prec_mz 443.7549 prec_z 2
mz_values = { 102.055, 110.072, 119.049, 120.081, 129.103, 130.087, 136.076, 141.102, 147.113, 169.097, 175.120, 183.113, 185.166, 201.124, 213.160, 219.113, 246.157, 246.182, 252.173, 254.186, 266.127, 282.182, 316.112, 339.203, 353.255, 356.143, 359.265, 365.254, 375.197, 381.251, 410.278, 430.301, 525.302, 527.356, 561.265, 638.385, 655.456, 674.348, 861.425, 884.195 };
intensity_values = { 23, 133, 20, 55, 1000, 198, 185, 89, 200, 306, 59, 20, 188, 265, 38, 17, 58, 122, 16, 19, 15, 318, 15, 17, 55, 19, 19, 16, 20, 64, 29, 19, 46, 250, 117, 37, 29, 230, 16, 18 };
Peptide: VIIGEEAR (98%)
Modifications: none
Molecular formula: C38H67N11O13
Monoisotopic mass: 885.4920 Da
Intensity explained: 17%
Bond coverage: 5 of 7
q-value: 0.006
Neutral mass: 885.495 Da
Annotated peaks:
  674.348 y(6)
  185.166 a(2)
  561.265 y(5)
  175.120 y(1)
  246.157 y(2)
  213.160 b(2)
  102.055 Imm-E
  375.197 y(3)
  365.254 b(4)-18

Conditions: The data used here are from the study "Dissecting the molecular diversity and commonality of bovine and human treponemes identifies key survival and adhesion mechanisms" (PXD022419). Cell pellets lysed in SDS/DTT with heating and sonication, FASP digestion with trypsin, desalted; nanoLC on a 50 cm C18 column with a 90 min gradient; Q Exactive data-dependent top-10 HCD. The proteins had been digested by trypsin. Mass spectrometer: Q Exactive.